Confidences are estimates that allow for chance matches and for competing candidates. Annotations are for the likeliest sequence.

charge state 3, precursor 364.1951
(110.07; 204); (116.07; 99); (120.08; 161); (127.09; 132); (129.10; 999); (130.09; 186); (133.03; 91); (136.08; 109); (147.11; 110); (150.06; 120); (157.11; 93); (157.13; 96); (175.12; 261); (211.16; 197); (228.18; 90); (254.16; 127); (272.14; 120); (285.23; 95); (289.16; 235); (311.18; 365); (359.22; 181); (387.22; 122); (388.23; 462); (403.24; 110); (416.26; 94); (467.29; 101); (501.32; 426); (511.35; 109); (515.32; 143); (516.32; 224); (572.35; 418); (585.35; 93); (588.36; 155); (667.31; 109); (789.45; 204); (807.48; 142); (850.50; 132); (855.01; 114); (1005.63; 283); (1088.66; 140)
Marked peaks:
- 150.06: y1
- 667.31: y7
- 254.16: b2
- 311.18: b3
Putative IDs:
* RPGLGSKTGSM	fairly high, 90%
PTMs: none | Precursor error: +3.1 ppm | Share of listed intensity explained: 9% | Species: Homo sapiens | Observed mass: 1089.563 Da
Looks chimeric with: RVMKALVNR (3+, m/z 362.89): y1 175.12, y2 289.16, b3 387.22, y3 388.23, y4 501.32, y5 572.35

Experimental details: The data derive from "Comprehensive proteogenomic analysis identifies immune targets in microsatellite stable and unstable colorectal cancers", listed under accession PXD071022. Sample from Homo sapiens. Experimental condition: material: primary tumor tissue (colon); clinical group: colorectal adenocarcinoma; extract: HLA class I peptides (W6/32 immunoprecipitation). Protease treatment was omitted before the peptides were measured. For these measurements the instrument was Orbitrap Ascend.